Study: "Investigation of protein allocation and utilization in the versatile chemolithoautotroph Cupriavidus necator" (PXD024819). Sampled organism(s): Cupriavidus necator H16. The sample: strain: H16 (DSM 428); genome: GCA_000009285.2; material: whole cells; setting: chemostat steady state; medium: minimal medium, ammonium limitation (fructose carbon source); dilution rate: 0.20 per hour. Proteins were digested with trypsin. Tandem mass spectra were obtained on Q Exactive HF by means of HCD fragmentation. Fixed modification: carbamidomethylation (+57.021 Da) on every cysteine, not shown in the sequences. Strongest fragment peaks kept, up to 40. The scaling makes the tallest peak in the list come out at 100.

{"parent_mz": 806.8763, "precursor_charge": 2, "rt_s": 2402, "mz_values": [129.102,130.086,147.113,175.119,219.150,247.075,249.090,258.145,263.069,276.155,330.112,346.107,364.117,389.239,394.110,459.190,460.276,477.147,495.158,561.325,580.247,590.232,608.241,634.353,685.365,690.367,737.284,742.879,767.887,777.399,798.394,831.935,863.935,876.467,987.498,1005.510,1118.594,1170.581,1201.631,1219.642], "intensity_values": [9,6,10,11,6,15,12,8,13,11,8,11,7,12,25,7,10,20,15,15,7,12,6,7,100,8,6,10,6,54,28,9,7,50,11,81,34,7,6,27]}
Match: M[Oxidation]DMTLEVSETALEK
Confidence: 50%
Not ruled out: MDM[Oxidation]TLEVSETALEK (prob. 45%)
Source protein: Chaperone protein ClpB (clpB1, Q0K9H5)
Position in protein: 791-804
Organism: Cupriavidus necator
Observed mass: 1611.738 Da
Labelled peaks under the best match: 129.10 = y1-H2O; 130.09 = y1-NH3; 147.11 = y1; 247.08 = internal-DM; 258.15 = y2-H2O; 263.07 = b2; 276.16 = y2; 330.11 = b3-CH4SO; 389.24 = y3; 394.11 = b3; 460.28 = y4; 477.15 = b4-H2O; 495.16 = b4; 561.33 = y5; 580.25 = a5; 590.23 = b5-H2O; 608.24 = b5; 690.37 = y6; 737.28 = b6; 777.40 = y7; 876.47 = y8; 987.50 = y9-H2O; 1005.51 = y9; 1118.59 = y10; 1201.63 = y11-H2O; 1219.64 = y11